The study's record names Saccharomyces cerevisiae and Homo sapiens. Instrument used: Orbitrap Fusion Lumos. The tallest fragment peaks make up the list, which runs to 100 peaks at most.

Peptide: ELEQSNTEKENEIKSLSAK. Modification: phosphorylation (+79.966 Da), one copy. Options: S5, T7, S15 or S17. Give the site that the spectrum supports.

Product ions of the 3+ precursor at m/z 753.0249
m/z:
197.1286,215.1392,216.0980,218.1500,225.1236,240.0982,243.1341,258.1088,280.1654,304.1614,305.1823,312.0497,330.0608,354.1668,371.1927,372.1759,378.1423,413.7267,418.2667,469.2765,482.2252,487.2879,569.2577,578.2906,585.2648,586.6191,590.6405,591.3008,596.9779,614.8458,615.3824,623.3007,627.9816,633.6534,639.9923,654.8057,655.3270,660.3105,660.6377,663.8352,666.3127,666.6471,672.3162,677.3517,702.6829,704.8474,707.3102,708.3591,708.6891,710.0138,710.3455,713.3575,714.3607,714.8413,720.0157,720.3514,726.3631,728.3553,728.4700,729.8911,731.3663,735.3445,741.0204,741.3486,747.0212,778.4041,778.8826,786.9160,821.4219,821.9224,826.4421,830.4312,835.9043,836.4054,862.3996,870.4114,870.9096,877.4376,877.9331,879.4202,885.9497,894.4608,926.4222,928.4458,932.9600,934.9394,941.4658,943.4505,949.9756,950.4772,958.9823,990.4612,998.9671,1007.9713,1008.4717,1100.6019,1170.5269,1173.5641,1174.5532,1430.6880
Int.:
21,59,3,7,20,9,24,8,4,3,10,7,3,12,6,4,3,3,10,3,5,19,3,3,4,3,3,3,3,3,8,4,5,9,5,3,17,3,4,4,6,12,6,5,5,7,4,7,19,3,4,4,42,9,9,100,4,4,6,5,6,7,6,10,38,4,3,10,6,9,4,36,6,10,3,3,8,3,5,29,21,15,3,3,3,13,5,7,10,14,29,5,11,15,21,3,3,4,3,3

When tested against y3 at 305.1823 and y4 at 418.2667, the placement at S15 holds and the placement at S17 does not. Checked against y5 at 585.2648, y11 2+ at 663.8352 and y6 at 713.3575: S15 fits, no fit for T7. Supporting ion data: y11 2+ at 663.8352, y6 at 713.3575 and y14 2+ at 835.9043. Fit: S15, not S5. The residue carrying it is S15: ELEQSNTEKENEIKS(ph)LSAK.

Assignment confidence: 98%
Annotation: 215.1392 (a2); 747.0212 (precursor-H2O 3+); 830.4312 (y15-H3PO4 2+); 879.4202 (y15 2+); 958.9823 (y17-H3PO4 2+); 243.1341 (b2); 1008.4717 (y17 2+ 13C); 225.1236 (b2-H2O); 487.2879 (y5-H3PO4); 655.3270 (y11-NH3 2+); 894.4608 (y16-H3PO4 2+); 1007.9713 (y17 2+); 934.9394 (y16-NH3 2+); 354.1668 (b3-H2O); 998.9671 (y17-H2O 2+); 418.2667 (y4); 836.4054 (y14 2+ 13C); 305.1823 (y3); 786.9160 (y14-H3PO4 2+); 240.0982 (EQ-H2O internal); 615.3824 (y6-H3PO4); 870.9096 (y15-NH3 2+); 258.1088 (EQ internal); 218.1500 (y2); 943.4505 (y16 2+); 672.3162 (y17 3+); 728.4700 (y7-H3PO4); 371.1927 (LEQ internal); 835.9043 (y14 2+); 482.2252 (b4-H2O); 729.8911 (y13-H3PO4 2+); 713.3575 (y6); 663.8352 (y11 2+); 585.2648 (y5); 826.4421 (y7); 710.3455 (y18 3+ 13C); 372.1759 (b3); 728.3553 (y12 2+); 707.3102 (b12-H2O 2+); 1170.5269 (b10-H2O); 216.0980 (QS internal); 569.2577 (b5-H2O); 614.8458 (y11-H3PO4 2+); 778.8826 (y13 2+); 413.7267 (y7 2+); 710.0138 (y18 3+); 1100.6019 (y10-H3PO4); 870.4114 (y15-H2O 2+)